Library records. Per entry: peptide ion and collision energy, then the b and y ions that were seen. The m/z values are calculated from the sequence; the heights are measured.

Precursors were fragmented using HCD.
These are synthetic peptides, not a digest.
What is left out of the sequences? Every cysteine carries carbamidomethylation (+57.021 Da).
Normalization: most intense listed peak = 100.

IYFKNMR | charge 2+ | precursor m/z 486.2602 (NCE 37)
175.1190 ... 14% <y1+> / 274.6523 ... 4% <y4++> / 277.1547 ... 9% <b2+> / 306.1594 ... 6% <y2+> / 348.1865 ... 12% <y5++>
420.2024 ... 26% <y3+> / 429.7182 ... 14% <y6++> / 548.2973 ... 51% <y4+> / 695.3657 ... 100% <y5+> / 858.4291 ... 42% <y6+>

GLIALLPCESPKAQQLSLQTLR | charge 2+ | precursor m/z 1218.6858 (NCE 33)
175.1190 ... 5% <y1+> / 284.1969 ... 27% <b3+> / 355.2340 ... 60% <b4+> / 468.3181 ... 45% <b5+> / 517.3093 ... 4% <y4+>
691.9094 ... 5% <y12++> / 717.4254 ... 4% <y6+> / 830.5094 ... 4% <y7+> / 928.4883 ... 70% <y16++> / 958.5680 ... 7% <y8+>
985.0304 ... 20% <y17++> / 1077.0909 ... 4% <y19++> / 1086.6266 ... 5% <y9+> / 1157.6637 ... 11% <y10+> / 1382.8114 ... 21% <y12+>
1469.8435 ... 13% <y13+> / 1598.8860 ... 4% <y14+> / 1758.9167 ... 7% <y15+> / 1855.9695 ... 100% <y16+> / 1969.0535 ... 9% <y17+>

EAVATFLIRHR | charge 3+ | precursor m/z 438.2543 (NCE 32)
175.1190 ... 23% <y1+> / 201.0870 ... 6% <b2+> / 312.1779 ... 5% <y2+> / 347.7272 ... 3% <y5++> / 421.2614 ... 14% <y6++>
468.2790 ... 2% <y3+> / 471.7852 ... 44% <y7++> / 507.3038 ... 100% <y8++> / 556.8380 ... 32% <y9++> / 581.3630 ... 1% <y4+>
592.3566 ... 8% <y10++> / 694.4471 ... 1% <y5+>

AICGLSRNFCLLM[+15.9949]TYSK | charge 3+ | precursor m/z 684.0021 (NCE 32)
147.1128 ... 16% <y1+> / 185.1284 ... 36% <b2+> / 234.1448 ... 39% <y2+> / 345.1591 ... 15% <b3+> / 379.6913 ... 2% <y6++>
397.2082 ... 22% <y3+> / 402.1806 ... 6% <b4+> / 498.2558 ... 24% <y4+> / 510.2582 ... 2% <b9++> / 645.2913 ... 23% <y5+>
724.8549 ... 6% <y11++> / 758.3753 ... 27% <y6+> / 768.3709 ... 25% <y12++> / 824.9129 ... 14% <y13++> / 853.4236 ... 69% <y14++>
871.4594 ... 18% <y7+> / 872.4407 ... 13% <b8+> / 933.4390 ... 100% <y15++> / 1031.4900 ... 8% <y8+> / 1179.5398 ... 5% <b10+>
1292.6013 ... 2% <y10+> / 1405.7079 ... 2% <b12+>